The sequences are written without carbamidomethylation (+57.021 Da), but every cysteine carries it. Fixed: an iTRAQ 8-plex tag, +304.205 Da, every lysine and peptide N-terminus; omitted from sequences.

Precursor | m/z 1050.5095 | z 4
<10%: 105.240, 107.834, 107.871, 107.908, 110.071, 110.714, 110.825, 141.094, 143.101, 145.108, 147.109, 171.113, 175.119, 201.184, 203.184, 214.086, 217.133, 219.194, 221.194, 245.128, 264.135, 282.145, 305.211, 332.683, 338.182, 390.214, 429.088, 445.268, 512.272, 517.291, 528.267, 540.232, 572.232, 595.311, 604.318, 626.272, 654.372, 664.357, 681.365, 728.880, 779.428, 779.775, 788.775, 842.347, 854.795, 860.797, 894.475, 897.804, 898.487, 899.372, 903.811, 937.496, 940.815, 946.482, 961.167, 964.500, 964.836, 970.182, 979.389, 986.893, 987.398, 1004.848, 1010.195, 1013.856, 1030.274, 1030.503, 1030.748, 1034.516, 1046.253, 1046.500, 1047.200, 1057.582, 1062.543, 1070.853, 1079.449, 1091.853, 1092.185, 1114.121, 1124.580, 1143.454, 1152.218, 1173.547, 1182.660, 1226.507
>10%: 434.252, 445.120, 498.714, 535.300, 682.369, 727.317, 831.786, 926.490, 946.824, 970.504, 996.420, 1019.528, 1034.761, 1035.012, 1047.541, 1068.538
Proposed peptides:
1) ETFPFPTTLDIDKLHESEEAFM[+15.9949]PGDTCQYR, 0.99
Calculated monoisotopic mass: 4198.0125 Da
Error: -0.9 ppm
Explained intensity: 72%
Backbone bonds with an ion: 22 of 29
Precursor neutral mass: 4198.009 Da
Order taken from the database: P6-T7, T8-K13, C27-Q28
Fragment ions:
110.07,Imm-H
175.12,y1
217.13,int FP-28
245.13,int FP
305.21,intact tag
338.18,y2
434.25,b1
498.71,y8(2+)
517.29,b2-18
528.27,int PTTLD
535.30,b2
540.23,y9-64(2+)
572.23,y9(2+)
626.27,y4
654.37,a3
664.36,b3-18
682.37,b3
727.32,y5
779.43,b4
788.78,b15(3+)
831.79,b16(3+)
842.35,y6
860.80,b17(3+)
898.49,a5
899.37,y7
903.81,b18(3+)
926.49,b5
946.82,b19(3+)
970.50,b20(3+)
979.39,y8-17
986.89,y16(2+)
987.40,y16(2+) 13C
996.42,y8
1019.53,b21(3+)
1034.52,p-64(4+)
1034.76,p-64(4+) 13C
1035.01,p-64(4+) 13C2
1046.25,p-17(4+)
1046.50,p-17(4+) 13C
1057.58,b13(2+)
1068.54,b22(3+)
1079.45,y9-64
1091.85,y25(3+)
1092.19,y25(3+) 13C
1114.12,b14(2+)
1124.58,b7
1143.45,y9
1182.66,b15(2+)
1226.51,y10-64

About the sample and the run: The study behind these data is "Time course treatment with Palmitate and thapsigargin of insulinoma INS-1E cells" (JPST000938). The sample was prepared from Rattus rattus. Rat INS-1E insulinoma cells were treated with palmitate or thapsigargin over a time course (0, 4, 16, 24 h) in biological duplicate, each set labelled with iTRAQ 8-plex. The study maps the beta-cell proteome response to lipotoxicity and ER stress. Recorded for this sample: material: INS-1E insulinoma cells; strain: INS-1E. Digest: trypsin. Acquisition details: instrument LTQ Orbitrap Velos, fragmentation HCD.